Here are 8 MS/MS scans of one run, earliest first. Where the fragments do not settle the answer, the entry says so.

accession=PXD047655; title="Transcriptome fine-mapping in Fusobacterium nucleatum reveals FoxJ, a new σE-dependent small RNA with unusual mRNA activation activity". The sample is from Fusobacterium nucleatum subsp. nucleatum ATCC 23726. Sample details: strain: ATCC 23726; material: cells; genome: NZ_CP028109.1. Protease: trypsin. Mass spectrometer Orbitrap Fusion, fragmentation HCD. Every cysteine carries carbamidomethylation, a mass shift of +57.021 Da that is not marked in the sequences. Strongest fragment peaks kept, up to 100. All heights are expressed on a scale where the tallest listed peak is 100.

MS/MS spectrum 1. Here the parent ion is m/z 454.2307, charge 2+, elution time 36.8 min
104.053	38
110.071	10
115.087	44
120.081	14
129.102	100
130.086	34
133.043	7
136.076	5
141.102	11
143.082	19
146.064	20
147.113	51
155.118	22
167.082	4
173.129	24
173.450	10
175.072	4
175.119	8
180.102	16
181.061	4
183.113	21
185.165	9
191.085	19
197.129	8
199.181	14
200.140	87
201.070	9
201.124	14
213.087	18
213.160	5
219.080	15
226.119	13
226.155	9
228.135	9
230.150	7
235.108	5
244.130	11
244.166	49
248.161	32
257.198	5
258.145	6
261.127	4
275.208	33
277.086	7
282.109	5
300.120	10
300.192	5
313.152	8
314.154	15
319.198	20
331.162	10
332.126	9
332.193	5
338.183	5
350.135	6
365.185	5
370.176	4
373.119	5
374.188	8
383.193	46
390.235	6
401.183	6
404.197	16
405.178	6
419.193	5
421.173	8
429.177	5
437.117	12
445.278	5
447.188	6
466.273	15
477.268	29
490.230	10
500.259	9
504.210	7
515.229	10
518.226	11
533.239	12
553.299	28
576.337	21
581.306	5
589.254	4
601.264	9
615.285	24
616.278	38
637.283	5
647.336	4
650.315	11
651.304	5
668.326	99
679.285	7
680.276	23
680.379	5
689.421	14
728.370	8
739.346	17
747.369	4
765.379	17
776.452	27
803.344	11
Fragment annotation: 147.113 is y1, 248.161 is y2, 319.198 is y3, 553.299 is y5, 668.326 is y6, 765.379 is y7, 383.193 is y7++, 143.082 is b2, 129.102 is y1-H2O, 130.086 is y1-NH3, 230.150 is y2-H2O, 650.315 is y6-H2O, 651.304 is y6-NH3, 747.369 is y7-H2O, 374.188 is y7-H2O++, 115.087 is a2, 282.109 is PN[Deamidated]S-H2O internal, 300.120 is PN[Deamidated]S internal, 332.126 is N[Deamidated]SF-H2O internal, 350.135 is N[Deamidated]SF internal, 421.173 is N[Deamidated]SFA internal, 447.188 is PN[Deamidated]SF internal, 518.226 is PN[Deamidated]SFA internal, 120.081 is imm(F)
First choice: AAPN[Deamidated]SFATK, probability 99%
Explained intensity: 37%
Cleavages seen: 6 of 8
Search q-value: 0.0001
Order not fixed by the main ion series: S5-F6

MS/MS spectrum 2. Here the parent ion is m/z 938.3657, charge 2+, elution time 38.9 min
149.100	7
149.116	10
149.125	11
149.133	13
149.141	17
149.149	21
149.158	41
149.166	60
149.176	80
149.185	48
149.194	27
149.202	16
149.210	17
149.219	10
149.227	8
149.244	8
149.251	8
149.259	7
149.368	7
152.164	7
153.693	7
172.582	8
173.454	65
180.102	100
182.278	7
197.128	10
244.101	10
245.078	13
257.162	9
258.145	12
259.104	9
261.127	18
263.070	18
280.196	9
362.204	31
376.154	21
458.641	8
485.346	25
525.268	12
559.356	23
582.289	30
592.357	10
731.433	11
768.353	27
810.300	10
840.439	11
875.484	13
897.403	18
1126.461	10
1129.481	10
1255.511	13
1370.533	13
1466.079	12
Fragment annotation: 362.204 is y3, 525.268 is y4, 582.289 is y5, 768.353 is y7, 897.403 is y8, 1126.461 is y10, 1255.511 is y11, 1370.533 is y12, 261.127 is b2, 376.154 is b3, 257.162 is y2-H2O, 258.145 is y2-NH3, 197.128 is b2-CH4SO
First choice: IM[Oxidation]DEDENDEGEGYSQK via the M+1 peak, probability 99%
Explained intensity: 22%
Cleavages seen: 10 of 15
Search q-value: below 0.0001
Order not fixed by the main ion series: I1-M2, N7-D8, G10-E11, S14-K16

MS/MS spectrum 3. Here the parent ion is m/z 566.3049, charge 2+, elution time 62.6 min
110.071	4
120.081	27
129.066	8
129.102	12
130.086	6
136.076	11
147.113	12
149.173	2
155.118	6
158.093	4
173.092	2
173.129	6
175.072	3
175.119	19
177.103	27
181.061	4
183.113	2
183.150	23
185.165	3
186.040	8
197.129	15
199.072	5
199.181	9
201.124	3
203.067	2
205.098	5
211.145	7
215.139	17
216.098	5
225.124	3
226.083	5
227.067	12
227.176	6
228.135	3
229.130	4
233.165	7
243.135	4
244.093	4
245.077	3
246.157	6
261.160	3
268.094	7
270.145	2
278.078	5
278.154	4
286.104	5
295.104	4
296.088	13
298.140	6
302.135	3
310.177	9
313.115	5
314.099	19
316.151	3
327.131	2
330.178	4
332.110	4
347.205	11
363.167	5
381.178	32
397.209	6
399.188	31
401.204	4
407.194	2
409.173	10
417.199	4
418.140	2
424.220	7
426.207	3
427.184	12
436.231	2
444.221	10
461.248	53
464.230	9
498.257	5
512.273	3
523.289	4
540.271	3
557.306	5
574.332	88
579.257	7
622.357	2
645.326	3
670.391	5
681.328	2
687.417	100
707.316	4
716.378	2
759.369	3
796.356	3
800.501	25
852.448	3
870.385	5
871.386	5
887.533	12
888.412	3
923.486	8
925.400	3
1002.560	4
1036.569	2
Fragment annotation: 175.119 is y1, 246.157 is y2, 347.205 is y3, 461.248 is y4, 574.332 is y5, 687.417 is y6, 800.501 is y7, 887.533 is y8, 1002.560 is y9, 245.077 is b2, 332.110 is b3, 158.093 is y1-NH3, 229.130 is y2-NH3, 330.178 is y3-NH3, 444.221 is y4-NH3, 670.391 is y6-NH3, 227.067 is b2-H2O, 314.099 is b3-H2O, 427.184 is b4-H2O, 540.271 is b5-H2O, 173.092 is TA internal, 173.129 is SI-CO internal, 175.072 is N[Deamidated]S-CO internal, 183.113 is SI-H2O internal, 199.181 is IL-CO internal, 201.124 is SI internal, 203.067 is N[Deamidated]S internal, 216.098 is NT internal, 227.176 is IL internal, 228.135 is IN internal, 298.140 is N[Deamidated]SI-H2O internal, 316.151 is N[Deamidated]SI internal
First choice: EN[Deamidated]SILINTAR, probability 99%
Explained intensity: 49%
Cleavages seen: 9 of 9
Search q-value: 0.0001
Order not fixed by the main ion series: none

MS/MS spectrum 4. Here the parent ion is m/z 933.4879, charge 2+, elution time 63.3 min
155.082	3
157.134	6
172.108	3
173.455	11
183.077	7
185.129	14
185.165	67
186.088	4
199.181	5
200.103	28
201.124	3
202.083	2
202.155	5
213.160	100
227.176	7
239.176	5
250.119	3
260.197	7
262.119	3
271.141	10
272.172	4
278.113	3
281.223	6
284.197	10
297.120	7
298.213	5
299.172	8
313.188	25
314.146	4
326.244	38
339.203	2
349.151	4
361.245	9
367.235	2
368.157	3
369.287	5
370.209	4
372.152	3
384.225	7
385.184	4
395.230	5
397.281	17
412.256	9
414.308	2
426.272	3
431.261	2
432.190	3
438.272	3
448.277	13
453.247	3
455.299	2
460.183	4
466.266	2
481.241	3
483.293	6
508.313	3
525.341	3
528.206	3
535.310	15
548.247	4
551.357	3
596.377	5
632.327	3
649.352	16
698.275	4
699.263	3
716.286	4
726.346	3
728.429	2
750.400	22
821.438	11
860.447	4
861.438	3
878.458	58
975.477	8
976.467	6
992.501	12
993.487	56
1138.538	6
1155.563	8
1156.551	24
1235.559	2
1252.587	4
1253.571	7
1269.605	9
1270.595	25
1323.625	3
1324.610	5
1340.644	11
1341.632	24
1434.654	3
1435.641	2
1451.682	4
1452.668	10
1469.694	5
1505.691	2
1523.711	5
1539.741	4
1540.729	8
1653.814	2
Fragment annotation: 260.197 is y2, 361.245 is y3, 448.277 is y4, 535.310 is y5, 649.352 is y6, 750.400 is y7, 821.438 is y8, 878.458 is y9, 993.487 is y10, 1156.551 is y11, 1270.595 is y12, 1341.632 is y13, 1469.694 is y14, 1540.729 is y15, 1653.814 is y16, 213.160 is b2, 326.244 is b3, 397.281 is b4, 525.341 is b5, 596.377 is b6, 632.327 is y6-NH3, 860.447 is y9-H2O, 861.438 is y9-NH3, 975.477 is y10-H2O, 976.467 is y10-NH3, 1138.538 is y11-H2O, 1252.587 is y12-H2O, 1253.571 is y12-NH3, 1323.625 is y13-H2O, 1324.610 is y13-NH3, 1451.682 is y14-H2O, 1452.668 is y14-NH3, 726.346 is y14-H2O++, 1523.711 is y15-NH3, 508.313 is b5-NH3, 185.165 is a2, 369.287 is a4, 157.134 is IA-CO internal, 172.108 is AQ-CO internal, 185.129 is IA internal, 186.088 is AN internal, 199.181 is II-CO internal, 200.103 is AQ internal, 202.083 is NS internal, 227.176 is II internal, 250.119 is NY-CO internal, 271.141 is AQA internal, 278.113 is NY internal, 298.213 is IIA internal, 313.188 is IAQ internal, 314.146 is QAN internal, 349.151 is ANY internal, 384.225 is IAQA internal, 385.184 is AQAN internal, 426.272 is IIAQ internal
First choice: VIIAQANYN[Deamidated]GATNSSTIK, probability 99%
Explained intensity: 78%
Cleavages seen: 15 of 17
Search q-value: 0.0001
Order not fixed by the main ion series: V1-I2, I17-K18

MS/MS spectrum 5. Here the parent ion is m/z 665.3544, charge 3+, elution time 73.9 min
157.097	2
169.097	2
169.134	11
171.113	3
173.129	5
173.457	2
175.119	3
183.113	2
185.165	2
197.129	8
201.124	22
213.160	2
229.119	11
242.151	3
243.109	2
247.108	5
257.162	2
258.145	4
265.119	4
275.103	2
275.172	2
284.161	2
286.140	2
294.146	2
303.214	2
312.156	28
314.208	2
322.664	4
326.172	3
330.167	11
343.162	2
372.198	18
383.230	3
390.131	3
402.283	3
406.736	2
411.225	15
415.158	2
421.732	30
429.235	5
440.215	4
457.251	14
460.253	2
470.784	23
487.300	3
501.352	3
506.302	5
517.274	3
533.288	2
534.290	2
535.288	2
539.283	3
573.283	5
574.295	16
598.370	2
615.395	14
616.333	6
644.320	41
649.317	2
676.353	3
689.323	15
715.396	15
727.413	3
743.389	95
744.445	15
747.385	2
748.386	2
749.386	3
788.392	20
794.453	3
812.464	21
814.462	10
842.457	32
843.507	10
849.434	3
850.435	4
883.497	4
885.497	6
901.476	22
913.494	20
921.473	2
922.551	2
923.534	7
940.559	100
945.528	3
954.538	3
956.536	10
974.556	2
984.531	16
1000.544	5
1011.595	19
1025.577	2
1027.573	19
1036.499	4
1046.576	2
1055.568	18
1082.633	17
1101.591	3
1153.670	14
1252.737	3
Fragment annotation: no ion series assigned
First choice: none found

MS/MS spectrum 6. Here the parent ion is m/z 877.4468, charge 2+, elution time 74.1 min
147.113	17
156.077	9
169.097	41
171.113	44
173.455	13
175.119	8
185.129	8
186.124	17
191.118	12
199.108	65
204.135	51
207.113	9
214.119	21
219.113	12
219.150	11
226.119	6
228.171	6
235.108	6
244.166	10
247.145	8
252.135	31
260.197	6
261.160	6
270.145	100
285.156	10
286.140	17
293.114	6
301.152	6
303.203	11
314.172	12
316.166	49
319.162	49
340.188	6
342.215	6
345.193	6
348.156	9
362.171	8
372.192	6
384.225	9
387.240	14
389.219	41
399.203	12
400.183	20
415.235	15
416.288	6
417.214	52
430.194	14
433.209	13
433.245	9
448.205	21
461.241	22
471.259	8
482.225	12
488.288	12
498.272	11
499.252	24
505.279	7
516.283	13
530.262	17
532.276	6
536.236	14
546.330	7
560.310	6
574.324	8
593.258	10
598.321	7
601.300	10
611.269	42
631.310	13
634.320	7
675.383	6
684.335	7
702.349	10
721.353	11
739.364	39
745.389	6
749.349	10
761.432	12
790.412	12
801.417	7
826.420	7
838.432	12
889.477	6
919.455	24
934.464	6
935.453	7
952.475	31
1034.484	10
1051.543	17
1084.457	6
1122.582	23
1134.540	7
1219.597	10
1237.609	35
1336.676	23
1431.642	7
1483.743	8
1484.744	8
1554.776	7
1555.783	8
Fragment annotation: 147.113 is y1, 204.135 is y2, 319.162 is y3, 448.205 is y4, 611.269 is y5, 739.364 is y6, 838.432 is y7, 952.475 is y8, 1051.543 is y9, 1122.582 is y10, 1237.609 is y11, 1336.676 is y12, 1483.743 is y13, 1554.776 is y14, 826.420 is y15++, 199.108 is b2, 270.145 is b3, 417.214 is b4, 516.283 is b5, 631.310 is b6, 702.349 is b7, 801.417 is b8, 186.124 is y2-H2O, 301.152 is y3-H2O, 430.194 is y4-H2O, 593.258 is y5-H2O, 721.353 is y6-H2O, 934.464 is y8-H2O, 935.453 is y8-NH3, 1219.597 is y11-H2O, 252.135 is b3-H2O, 399.203 is b4-H2O, 498.272 is b5-H2O, 684.335 is b7-H2O, 171.113 is a2, 389.219 is a4, 488.288 is a5, 169.097 is PA internal, 191.118 is AF-CO internal, 214.119 is VN internal, 219.113 is AF internal, 219.150 is FV-CO internal, 228.171 is VK internal, 247.145 is FV internal, 285.156 is AVN internal, 286.140 is VDA internal, 293.114 is YE internal, 316.166 is PAF internal, 342.215 is NVK internal, 362.171 is FVD internal, 384.225 is AVNV internal, 400.183 is DAVN internal, 415.235 is PAFV internal, 433.209 is AFVD internal, 505.279 is NVKY internal, 530.262 is PAFVD internal, 536.236 is KYEN[Deamidated] internal, 601.300 is PAFVDA internal, 1484.744 is y13 13C, 1555.783 is y14 13C
First choice: TPAFVDAVNVKYEN[Deamidated]GK via the M+1 peak, probability 90%
Explained intensity: 77%
Cleavages seen: 15 of 15
Order not fixed by the main ion series: none

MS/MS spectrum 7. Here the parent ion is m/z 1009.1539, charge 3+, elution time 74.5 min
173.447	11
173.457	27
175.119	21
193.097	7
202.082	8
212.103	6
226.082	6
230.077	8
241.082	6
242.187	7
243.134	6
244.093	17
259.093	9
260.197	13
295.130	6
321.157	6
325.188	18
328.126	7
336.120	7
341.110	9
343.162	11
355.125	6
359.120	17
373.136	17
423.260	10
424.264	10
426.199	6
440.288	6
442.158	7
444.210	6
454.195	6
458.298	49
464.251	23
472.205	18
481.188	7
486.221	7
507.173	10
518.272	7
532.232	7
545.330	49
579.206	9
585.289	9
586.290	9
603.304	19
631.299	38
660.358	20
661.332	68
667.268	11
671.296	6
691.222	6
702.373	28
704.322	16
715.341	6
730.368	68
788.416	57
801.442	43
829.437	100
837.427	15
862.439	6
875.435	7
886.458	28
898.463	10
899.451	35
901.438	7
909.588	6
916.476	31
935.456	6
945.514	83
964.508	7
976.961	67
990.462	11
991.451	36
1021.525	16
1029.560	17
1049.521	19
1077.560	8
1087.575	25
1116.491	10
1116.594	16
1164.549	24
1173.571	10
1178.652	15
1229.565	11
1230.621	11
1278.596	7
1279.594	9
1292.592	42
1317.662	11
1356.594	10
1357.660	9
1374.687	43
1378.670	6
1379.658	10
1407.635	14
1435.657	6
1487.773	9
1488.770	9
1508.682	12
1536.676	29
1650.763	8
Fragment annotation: 260.197 is y2, 458.298 is y4, 545.330 is y5, 660.358 is y6, 788.416 is y8, 916.476 is y9, 1029.560 is y10, 1116.594 is y11, 1317.662 is y13, 1374.687 is y14, 1487.773 is y15, 532.232 is b4, 631.299 is b5, 730.368 is b6, 829.437 is b7, 886.458 is b8, 1049.521 is b9, 1164.549 is b10, 1278.596 is b11, 1407.635 is b12, 704.322 is b12++, 1536.676 is b13, 242.187 is y2-H2O, 440.288 is y4-H2O, 898.463 is y9-H2O, 899.451 is y9-NH3, 1357.660 is y14-NH3, 603.304 is a5, 702.373 is a6, 801.442 is a7, 1021.525 is a9, 1508.682 is a13, 202.082 is SN internal, 226.082 is NE-H2O internal, 230.077 is DN internal, 241.082 is EE-H2O internal, 243.134 is EI internal, 244.093 is NE internal, 259.093 is EE internal, 336.120 is GYD internal, 341.110 is DNE-H2O internal, 355.125 is NEE-H2O internal, 359.120 is DNE internal, 373.136 is NEE internal, 486.221 is NEEI internal, 1279.594 is b11 13C, 1488.770 is y15 13C
First choice: RNTCVVVGYDNEEIGSNSIQGADSPTLK via the M+2 peak, probability 99%
Explained intensity: 56%
Cleavages seen: 20 of 27
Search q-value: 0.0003
Order not fixed by the main ion series: R1-C4, S16-N17, G21-A22, P25-T26, L27-K28

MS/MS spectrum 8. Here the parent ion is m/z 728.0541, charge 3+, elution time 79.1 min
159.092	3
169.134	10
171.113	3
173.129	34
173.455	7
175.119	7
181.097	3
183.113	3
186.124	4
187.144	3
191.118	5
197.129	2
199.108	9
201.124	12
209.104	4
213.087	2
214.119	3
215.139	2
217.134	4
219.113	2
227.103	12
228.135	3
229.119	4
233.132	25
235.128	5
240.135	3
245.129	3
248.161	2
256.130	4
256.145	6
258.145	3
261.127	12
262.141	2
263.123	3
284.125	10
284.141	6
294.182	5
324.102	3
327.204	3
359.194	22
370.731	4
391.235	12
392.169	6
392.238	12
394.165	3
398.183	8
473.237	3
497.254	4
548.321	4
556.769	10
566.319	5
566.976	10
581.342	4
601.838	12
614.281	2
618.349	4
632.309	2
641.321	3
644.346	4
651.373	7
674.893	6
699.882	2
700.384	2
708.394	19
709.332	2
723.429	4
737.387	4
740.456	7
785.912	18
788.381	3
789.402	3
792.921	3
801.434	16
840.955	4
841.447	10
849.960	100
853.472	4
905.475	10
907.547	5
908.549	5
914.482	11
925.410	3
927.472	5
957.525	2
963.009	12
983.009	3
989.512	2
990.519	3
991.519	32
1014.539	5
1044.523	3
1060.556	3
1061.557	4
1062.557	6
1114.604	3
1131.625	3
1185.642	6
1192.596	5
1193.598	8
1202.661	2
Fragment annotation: 740.456 is y6, 370.731 is y6++, 1131.625 is y9, 566.319 is y9++, 1202.661 is y10, 601.838 is y10++, 651.373 is y11++, 708.394 is y12++, 801.434 is y13++, 849.960 is y14++, 914.482 is y15++, 963.009 is y16++, 991.519 is y17++, 201.124 is b2, 258.145 is b3, 723.429 is y6-NH3, 1114.604 is y9-NH3, 1185.642 is y10-NH3, 699.882 is y12-NH3++, 792.921 is y13-NH3++, 840.955 is y14-H2O++, 841.447 is y14-NH3++, 905.475 is y15-H2O++, 983.009 is y17-NH3++, 183.113 is b2-H2O, 240.135 is b3-H2O, 173.129 is a2, 171.113 is LG internal, 186.124 is NV-CO internal, 199.108 is PE-CO internal, 214.119 is NV internal, 227.103 is PE internal, 229.119 is VE internal, 256.145 is PW-CO internal, 284.125 is GPE internal, 284.141 is PW internal, 398.183 is PWN internal, 497.254 is PWNV internal, 159.092 is imm(W), 700.384 is y12-NH3++ 13C
First choice: SLGPEPWNVAYVEPSRRPK, probability 99%
Explained intensity: 56%
Cleavages seen: 10 of 18
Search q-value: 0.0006
Order not fixed by the main ion series: S1-L2, Y11-E13, P14-K19